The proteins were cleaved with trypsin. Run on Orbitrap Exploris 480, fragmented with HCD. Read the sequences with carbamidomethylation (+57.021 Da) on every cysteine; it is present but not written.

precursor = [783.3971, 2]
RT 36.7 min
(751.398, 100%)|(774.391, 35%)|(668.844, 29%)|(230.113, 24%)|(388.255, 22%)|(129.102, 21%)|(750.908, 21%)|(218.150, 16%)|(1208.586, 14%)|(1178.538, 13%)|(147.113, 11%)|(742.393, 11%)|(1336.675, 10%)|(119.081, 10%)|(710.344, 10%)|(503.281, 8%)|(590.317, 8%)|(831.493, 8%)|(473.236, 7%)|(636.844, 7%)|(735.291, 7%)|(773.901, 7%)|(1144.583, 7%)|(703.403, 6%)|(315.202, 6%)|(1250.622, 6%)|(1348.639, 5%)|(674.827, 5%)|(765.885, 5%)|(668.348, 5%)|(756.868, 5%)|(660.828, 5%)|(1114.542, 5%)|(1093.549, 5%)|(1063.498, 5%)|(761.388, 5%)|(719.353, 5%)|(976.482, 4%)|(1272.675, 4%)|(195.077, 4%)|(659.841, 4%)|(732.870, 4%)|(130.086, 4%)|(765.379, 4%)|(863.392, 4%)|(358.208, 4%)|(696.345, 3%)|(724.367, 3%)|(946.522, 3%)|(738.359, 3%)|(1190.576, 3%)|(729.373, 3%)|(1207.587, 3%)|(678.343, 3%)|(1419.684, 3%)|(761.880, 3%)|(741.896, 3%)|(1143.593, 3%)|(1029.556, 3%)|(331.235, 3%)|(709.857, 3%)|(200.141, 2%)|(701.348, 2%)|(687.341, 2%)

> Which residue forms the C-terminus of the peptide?
Residue: lysine (K).

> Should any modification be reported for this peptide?
Yes, the peptide carries oxidation on M5 and deamidation on N10.

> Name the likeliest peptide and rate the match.
TQKDM(+15.99)DKLSN(+0.98)GLAK [near certain]

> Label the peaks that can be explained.
147.113 → y1
218.150 → y2
331.235 → y3
388.255 → y4
503.281 → y5
590.317 → y6
703.403 → y7
831.493 → y8
946.522 → y9
1093.549 → y10
1208.586 → y11
1336.675 → y12
668.844 → y12²⁺
732.870 → y13²⁺
230.113 → b2
358.208 → b3
473.236 → b4
735.291 → b6
863.392 → b7
976.482 → b8
1063.498 → b9
1178.538 → b10
1348.639 → b12
674.827 → b12²⁺
1419.684 → b13
710.344 → b13²⁺
129.102 → y1-H2O
130.086 → y1-NH3
200.141 → y2-H2O
1029.556 → y10-CH4SO
1144.583 → y11-CH4SO
1190.576 → y11-H2O
1272.675 → y12-CH4SO
636.844 → y12-CH4SO²⁺
659.841 → y12-H2O²⁺
724.367 → y13-NH3²⁺
1114.542 → b10-CH4SO
701.348 → b13-H2O²⁺
751.398 → parent-CH4SO²⁺
774.391 → parent-H2O²⁺

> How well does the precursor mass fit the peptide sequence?
Calculation gives m/z 783.3956, hence an error of +1.9 ppm.

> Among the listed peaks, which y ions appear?
y1, y2, y3, y4, y5, y6, y7, y8, y9, y10, y11, y12 and y13.